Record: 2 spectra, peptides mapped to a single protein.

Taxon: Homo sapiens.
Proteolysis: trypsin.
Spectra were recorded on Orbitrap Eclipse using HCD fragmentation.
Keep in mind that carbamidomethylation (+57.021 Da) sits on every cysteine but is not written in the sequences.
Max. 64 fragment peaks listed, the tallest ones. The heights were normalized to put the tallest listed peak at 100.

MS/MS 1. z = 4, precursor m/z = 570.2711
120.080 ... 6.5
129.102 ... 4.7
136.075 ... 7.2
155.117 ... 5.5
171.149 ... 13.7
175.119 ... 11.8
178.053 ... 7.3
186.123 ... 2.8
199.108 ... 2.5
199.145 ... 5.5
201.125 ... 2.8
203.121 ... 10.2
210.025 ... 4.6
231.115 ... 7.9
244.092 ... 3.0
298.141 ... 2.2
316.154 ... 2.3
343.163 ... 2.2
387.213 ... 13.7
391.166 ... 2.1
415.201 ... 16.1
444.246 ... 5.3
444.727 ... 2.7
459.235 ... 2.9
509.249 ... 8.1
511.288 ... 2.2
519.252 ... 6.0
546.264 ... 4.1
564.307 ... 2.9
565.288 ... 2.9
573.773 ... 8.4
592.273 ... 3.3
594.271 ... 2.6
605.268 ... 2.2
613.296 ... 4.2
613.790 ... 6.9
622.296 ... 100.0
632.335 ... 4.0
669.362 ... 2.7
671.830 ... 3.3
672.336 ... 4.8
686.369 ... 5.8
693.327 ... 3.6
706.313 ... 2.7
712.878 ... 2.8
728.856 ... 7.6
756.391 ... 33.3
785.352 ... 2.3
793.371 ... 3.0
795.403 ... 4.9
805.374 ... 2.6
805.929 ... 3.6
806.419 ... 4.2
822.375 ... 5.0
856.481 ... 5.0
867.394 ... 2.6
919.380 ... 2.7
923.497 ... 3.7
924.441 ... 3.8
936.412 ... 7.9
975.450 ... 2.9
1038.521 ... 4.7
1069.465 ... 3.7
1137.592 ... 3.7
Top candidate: VMVTDFENVPEEDGTRFHR
Probability correct: 0.99
Labelled peaks: y1 at 175.119, y6²⁺ at 387.213, y7²⁺ at 444.727, y8²⁺ at 509.249, y9²⁺ at 573.773, y10²⁺ at 622.296, y10³⁺ at 415.201, y11²⁺ at 671.830, y12²⁺ at 728.856, y13²⁺ at 793.371, b2 at 231.115, b5 at 546.264, b6 at 693.327, b7 at 822.375, b8 at 936.412, y6-NH3 at 756.391, y10-H2O²⁺ at 613.296, y10-NH3²⁺ at 613.790, b8-NH3 at 919.380, b17-NH3²⁺ at 975.450, a2 at 203.121, int. VT at 201.125, int. EN at 244.092, int. VTD-H2O at 298.141, int. VTD at 316.154, int. ENV at 343.163, F immonium at 120.080, y11²⁺ isotope at 672.336

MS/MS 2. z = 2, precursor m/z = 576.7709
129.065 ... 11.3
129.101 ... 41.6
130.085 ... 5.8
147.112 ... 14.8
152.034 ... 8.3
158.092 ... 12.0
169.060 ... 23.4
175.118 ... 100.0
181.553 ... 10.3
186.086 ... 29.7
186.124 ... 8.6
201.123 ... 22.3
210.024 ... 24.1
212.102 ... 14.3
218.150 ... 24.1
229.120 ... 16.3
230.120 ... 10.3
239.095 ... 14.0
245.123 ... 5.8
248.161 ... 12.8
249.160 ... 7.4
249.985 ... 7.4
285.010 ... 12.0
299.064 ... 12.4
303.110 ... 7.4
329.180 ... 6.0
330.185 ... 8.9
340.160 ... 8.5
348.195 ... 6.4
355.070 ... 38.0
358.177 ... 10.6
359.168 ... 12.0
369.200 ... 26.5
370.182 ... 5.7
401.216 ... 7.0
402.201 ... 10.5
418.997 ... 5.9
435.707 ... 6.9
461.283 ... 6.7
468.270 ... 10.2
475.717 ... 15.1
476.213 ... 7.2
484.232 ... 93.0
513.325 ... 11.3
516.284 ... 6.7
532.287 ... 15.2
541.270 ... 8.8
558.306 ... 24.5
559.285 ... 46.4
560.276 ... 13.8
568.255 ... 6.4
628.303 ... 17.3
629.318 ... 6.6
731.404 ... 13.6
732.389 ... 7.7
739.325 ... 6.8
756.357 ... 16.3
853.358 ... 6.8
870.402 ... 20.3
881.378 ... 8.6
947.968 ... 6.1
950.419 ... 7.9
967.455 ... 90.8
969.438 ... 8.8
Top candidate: GQPNQCVGHR
Probability correct: 0.99
Labelled peaks: y1 at 175.118, y3 at 369.200, y4 at 468.270, y5 at 628.303, y6 at 756.357, y7 at 870.402, y7²⁺ at 435.707, y8 at 967.455, y8²⁺ at 484.232, b2 at 186.086, y6-NH3 at 739.325, y8-NH3 at 950.419, y8-NH3²⁺ at 475.717, b2-NH3 at 169.060, a2 at 158.092, precursor-NH3²⁺ at 568.255, int. PN at 212.102, int. QPN at 340.160

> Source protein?
Proprotein convertase subtilisin/kexin type 9 (PCSK9, Q8NBP7).

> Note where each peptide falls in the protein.
VMVTDFENVPEEDGTRFHR (200-218), GQPNQCVGHR (583-592).

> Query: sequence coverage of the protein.
Residues covered: 29; residues in the protein: 692; coverage: 4%.